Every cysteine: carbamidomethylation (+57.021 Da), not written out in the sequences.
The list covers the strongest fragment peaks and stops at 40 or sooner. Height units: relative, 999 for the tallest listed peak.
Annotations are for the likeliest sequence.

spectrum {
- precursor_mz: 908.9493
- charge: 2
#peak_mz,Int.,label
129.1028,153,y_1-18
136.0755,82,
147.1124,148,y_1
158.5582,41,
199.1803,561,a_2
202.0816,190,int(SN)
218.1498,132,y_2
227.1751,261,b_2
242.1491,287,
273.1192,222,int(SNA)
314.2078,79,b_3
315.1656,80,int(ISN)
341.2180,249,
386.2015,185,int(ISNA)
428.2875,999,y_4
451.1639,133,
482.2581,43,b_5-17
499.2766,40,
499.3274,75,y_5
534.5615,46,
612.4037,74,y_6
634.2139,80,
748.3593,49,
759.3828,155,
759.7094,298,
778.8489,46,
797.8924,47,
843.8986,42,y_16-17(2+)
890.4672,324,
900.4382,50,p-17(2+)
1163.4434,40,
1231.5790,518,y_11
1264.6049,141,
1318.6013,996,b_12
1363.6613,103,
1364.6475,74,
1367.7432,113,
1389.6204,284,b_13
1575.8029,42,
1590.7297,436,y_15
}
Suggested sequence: IISNASCTTN(-nh3)CLAPLAK
Conf.: 70%
Runners-up: none close
Precursor neutral mass: 1815.884 Da

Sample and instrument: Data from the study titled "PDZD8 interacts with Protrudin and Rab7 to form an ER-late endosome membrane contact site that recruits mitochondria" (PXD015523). The specimen is from Homo sapiens. Sample conditions: strain: HCT116; material: cells; treatment: DSP crosslinking; extract: immunoprecipitation, on-bead tryptic digest. Cleaved with trypsin. Spectra were acquired on Q Exactive Plus. The software merged each recognised isotope cluster into one peak at charge 1.